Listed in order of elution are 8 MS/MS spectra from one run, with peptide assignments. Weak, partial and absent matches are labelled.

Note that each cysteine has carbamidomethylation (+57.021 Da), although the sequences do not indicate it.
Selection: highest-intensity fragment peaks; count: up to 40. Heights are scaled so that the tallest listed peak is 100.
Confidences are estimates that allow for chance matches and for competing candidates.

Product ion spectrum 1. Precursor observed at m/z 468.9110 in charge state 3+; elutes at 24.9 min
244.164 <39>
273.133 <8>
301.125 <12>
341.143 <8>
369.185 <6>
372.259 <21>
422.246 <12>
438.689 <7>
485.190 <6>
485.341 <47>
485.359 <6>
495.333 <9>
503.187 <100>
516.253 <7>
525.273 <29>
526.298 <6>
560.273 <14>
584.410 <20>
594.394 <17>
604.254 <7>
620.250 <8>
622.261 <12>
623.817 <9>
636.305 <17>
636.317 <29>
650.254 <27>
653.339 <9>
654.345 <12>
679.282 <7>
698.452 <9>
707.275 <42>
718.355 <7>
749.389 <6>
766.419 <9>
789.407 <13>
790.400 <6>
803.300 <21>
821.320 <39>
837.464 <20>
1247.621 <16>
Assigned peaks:
mz,ion
244.164,y2+
372.259,y3+
485.341,y4+
584.410,y5+
698.452,y6+
301.125,b2+
503.187,b4+
650.254,b5+
707.275,b6+
821.320,b7+
803.300,b7-H2O+
273.133,a2+
622.261,a5+
679.282,a6+
Assignment: HYSDFGNVLKPK, 0.99
Modified residues: none; Species: Caulobacter vibrioides; Precursor neutral mass: 1403.711 Da

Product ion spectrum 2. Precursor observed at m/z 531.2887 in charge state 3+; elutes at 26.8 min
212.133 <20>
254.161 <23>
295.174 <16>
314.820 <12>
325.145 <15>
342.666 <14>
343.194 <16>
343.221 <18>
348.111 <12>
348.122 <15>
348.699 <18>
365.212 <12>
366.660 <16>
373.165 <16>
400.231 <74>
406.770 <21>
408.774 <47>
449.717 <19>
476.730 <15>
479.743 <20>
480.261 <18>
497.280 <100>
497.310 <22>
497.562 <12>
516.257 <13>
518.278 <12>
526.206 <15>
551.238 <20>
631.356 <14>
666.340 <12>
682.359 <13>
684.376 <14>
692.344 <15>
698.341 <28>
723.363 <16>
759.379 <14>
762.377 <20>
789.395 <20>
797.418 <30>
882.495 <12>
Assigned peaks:
mz,ion
400.231,y4+
497.280,y5+
682.359,y7+
797.418,b9+
254.161,y2-H2O+
480.261,y5-NH3+
723.363,b8-NH3+
Assignment: LAVNPSGTGLGQPGAPR, 0.75
Precursor neutral mass: 1590.844 Da

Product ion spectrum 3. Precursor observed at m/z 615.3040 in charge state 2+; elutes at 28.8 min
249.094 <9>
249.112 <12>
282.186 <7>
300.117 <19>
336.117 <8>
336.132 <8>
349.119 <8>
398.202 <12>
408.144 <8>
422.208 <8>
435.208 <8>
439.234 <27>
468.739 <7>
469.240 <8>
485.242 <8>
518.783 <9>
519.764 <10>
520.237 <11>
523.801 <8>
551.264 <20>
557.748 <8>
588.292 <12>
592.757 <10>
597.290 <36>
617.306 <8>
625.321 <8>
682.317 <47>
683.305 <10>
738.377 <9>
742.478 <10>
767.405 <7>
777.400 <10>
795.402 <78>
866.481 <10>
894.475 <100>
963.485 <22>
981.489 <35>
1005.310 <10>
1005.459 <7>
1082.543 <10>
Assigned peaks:
mz,ion
249.112,y2+
435.208,y4+
439.234,b3+
682.317,b6+
795.402,b7+
398.202,b7++
894.475,b8+
981.489,b9+
1082.543,b10+
422.208,b3-NH3+
777.400,b7-H2O+
963.485,b9-H2O+
767.405,a7+
866.481,a8+
336.117,int. YDG
Assignment: KFYDGALVSTE, 0.99
Modified residues: none; Species: Caulobacter vibrioides; Precursor neutral mass: 1228.593 Da

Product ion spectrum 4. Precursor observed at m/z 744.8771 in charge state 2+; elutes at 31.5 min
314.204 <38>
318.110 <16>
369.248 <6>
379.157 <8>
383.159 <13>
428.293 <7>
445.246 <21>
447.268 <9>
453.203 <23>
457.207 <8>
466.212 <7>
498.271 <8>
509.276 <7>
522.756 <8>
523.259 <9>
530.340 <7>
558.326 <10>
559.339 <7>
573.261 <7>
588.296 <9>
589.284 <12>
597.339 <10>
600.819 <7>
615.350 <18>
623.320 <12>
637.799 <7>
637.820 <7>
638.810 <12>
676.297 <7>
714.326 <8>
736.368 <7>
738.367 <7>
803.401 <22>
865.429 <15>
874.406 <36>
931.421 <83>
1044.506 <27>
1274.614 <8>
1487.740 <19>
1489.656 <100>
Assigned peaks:
mz,ion
676.297,y7+
874.406,y9+
931.421,y10+
466.212,y10++
1044.506,y11+
522.756,y11++
1274.614,y13+
314.204,b3+
445.246,b4+
558.326,b5+
615.350,b6+
457.207,y10-H2O++
597.339,b6-H2O+
736.368,parent-NH3++
523.259,y11++ iso1
Assignment: TLVMLGPTGGQGSDR, 0.90
Modified residues: none; Species: Caulobacter vibrioides; Precursor neutral mass: 1487.740 Da

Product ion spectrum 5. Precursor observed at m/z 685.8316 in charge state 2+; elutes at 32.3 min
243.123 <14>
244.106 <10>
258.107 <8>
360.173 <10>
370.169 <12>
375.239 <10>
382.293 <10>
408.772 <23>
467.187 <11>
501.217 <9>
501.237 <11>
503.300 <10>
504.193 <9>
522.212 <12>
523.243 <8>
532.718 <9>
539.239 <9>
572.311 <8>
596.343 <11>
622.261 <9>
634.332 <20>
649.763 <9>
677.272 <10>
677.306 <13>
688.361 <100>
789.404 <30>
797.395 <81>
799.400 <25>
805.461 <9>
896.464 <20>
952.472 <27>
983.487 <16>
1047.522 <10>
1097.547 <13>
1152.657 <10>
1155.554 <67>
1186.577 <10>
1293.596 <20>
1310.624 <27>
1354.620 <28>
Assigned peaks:
mz,ion
503.300,y4+
634.332,y5+
797.395,y6+
896.464,y7+
983.487,y8+
1097.547,y9+
360.173,a3+
677.306,parent-NH3++
Assignment: WSNSVYMNTLR, 0.99
Modified residues: none; Species: Caulobacter vibrioides; Precursor neutral mass: 1369.649 Da

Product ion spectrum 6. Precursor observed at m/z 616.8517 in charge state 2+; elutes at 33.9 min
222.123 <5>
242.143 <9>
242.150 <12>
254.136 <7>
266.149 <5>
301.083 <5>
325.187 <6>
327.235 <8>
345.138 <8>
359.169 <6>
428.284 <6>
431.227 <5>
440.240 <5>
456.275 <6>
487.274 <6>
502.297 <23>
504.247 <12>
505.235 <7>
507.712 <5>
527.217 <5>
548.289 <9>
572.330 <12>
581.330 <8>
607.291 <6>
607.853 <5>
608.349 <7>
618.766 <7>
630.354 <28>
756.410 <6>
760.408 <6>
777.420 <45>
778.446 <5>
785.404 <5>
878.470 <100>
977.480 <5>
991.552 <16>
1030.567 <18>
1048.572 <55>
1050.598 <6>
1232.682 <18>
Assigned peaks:
mz,ion
502.297,y4+
630.354,y5+
777.420,y6+
878.470,y7+
991.552,y8+
1048.572,y9+
581.330,y10++
242.150,b3+
456.275,b5+
431.227,y7-NH3++
487.274,y8-H2O++
1030.567,y9-H2O+
572.330,y10-H2O++
428.284,a5+
607.853,parent-H2O++
505.235,int. TFQQ
608.349,parent-H2O++ iso1
Assignment: ALGLTFQQVQK, 0.99
Modified residues: none; Species: Caulobacter vibrioides; Precursor neutral mass: 1231.689 Da

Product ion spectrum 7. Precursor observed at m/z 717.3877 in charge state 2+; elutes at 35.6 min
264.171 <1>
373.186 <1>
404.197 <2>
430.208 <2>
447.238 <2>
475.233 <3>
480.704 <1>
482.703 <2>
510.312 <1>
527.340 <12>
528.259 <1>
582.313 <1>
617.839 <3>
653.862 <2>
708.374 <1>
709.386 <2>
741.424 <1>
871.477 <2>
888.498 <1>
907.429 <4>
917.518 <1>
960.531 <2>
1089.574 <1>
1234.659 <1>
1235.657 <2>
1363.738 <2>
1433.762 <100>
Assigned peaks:
mz,ion
527.340,y4+
741.424,y6+
888.498,y7+
582.313,y10++
1234.659,y11+
617.839,y11++
475.233,b6+
907.429,b10+
510.312,y4-NH3+
871.477,y7-NH3+
1089.574,y9-NH3+
528.259,b7-H2O+
708.374,parent-H2O++
1433.762,parent+
1235.657,y11+ iso1
Assignment: AGAAGFAFVDVRPR, 0.90
Modified residues: none; Species: Caulobacter vibrioides; Precursor neutral mass: 1432.761 Da

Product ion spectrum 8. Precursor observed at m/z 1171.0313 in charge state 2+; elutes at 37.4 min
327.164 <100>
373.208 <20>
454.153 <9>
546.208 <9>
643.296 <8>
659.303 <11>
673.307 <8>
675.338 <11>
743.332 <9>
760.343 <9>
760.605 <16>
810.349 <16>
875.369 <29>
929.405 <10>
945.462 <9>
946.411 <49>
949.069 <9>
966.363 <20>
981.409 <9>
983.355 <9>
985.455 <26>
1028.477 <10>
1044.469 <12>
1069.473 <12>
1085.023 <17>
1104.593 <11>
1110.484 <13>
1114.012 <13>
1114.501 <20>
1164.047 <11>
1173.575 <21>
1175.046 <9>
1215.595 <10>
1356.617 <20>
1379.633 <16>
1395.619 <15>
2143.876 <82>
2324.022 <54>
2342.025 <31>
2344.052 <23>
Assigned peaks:
mz,ion
327.164,y3+
673.307,y7+
985.455,y10+
1114.501,y11+
1395.619,y14+
760.343,b7+
875.369,b8+
946.411,b9+
1356.617,b13+
Assignment: SEALPDFDAPPSEPNTSSATPNP, 0.90
Modified residues: none; Species: Caulobacter vibrioides; Precursor neutral mass: 2340.048 Da

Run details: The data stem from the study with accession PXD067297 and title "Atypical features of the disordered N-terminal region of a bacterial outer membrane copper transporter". The origin of the sample is Caulobacter vibrioides NA1000. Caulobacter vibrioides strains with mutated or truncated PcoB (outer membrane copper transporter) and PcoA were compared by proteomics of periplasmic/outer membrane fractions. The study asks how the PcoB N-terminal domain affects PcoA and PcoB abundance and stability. Cleavage enzyme: trypsin. The instrument was timsTOF Pro.